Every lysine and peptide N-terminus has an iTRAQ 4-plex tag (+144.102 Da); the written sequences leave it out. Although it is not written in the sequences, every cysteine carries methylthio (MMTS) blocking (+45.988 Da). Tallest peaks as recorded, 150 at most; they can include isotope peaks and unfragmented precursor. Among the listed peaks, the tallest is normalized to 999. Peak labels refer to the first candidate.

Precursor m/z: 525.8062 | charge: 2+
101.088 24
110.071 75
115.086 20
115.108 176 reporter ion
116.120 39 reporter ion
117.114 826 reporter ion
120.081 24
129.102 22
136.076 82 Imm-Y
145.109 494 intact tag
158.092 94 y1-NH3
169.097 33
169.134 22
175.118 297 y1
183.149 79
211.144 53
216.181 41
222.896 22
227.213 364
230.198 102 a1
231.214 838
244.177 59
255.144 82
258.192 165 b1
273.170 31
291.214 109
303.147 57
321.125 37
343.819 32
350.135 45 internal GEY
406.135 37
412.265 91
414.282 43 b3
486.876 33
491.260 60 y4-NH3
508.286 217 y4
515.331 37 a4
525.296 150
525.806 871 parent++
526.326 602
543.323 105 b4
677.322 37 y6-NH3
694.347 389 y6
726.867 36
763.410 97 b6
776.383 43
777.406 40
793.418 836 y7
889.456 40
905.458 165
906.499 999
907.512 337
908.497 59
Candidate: LVGEYGLR
Reliability: secure, 99%
Alternatives: nothing close
Modifications: only the fixed ones
Formula: C45[13C]3H79N12[15N]O13
Error: -1.2 ppm
Explained intensity: 52%
Bond coverage: 6 of 7
Measured neutral mass: 1049.598 Da
Order taken from the database: Y5-G6

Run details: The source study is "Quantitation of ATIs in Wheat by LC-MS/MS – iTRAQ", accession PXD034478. Species listed for the study: Triticum aestivum and Triticum turgidum subsp. durum. Amylase/trypsin inhibitors (ATIs) were silenced in common wheat (Bobwhite, by RNAi) and durum wheat (Svevo, by CRISPR-Cas9 editing), and controls and silenced lines were compared by several LC-MS/MS quantitation approaches. In this iTRAQ dataset each durum or common wheat repetition combined the control cultivar (two channels) and one silenced line (two channels) in a 4-plex, fractionated into 12 high-pH fractions. Flour extracted with 50% 1-propanol/Tris/DTT (total extractable protein), acetone precipitation, trypsin digestion, iTRAQ 4-plex labelling, high-pH RP fractionation into 12 fractions, nanoLC on PepMap C18 with Q Exactive HF DDA. Sample conditions: material: wholemeal flour (grain); extract: total extractable protein (50% 1-propanol, Tris-HCl, DTT), tryptic peptides; itraq mix: control cultivar (114, 116) and ATI-silenced line (115, 117). The enzyme used for digestion was trypsin. Instrument of acquisition: Q Exactive HF.